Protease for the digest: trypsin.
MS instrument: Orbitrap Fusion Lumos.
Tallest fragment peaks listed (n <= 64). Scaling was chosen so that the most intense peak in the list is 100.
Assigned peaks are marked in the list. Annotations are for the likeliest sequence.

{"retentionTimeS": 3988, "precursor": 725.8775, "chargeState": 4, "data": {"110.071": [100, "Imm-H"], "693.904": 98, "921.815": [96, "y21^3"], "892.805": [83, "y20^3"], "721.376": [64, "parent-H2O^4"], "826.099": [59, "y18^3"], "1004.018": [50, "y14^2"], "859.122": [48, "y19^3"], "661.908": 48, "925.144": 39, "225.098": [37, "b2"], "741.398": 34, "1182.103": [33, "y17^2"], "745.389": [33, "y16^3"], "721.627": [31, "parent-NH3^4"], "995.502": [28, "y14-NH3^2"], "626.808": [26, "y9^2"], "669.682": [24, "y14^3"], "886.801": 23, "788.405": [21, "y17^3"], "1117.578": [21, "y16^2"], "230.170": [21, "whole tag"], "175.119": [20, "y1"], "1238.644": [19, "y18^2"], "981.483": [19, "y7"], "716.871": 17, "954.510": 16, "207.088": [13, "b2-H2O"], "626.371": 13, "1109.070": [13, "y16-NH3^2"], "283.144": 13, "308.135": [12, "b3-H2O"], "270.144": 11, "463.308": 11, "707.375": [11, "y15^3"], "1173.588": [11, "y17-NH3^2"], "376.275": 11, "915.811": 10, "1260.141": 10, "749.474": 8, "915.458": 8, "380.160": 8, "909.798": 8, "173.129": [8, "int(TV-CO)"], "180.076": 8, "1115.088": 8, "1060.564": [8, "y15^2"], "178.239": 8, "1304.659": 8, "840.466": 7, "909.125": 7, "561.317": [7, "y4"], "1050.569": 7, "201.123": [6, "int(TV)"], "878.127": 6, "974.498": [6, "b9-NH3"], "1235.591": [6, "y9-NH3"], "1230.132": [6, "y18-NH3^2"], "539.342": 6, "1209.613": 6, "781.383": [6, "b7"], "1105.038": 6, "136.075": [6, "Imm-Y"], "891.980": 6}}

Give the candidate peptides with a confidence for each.
HSTVLENLPNK(tmt)ADRDQYELLC(cam)R
Assignment confidence: 0.99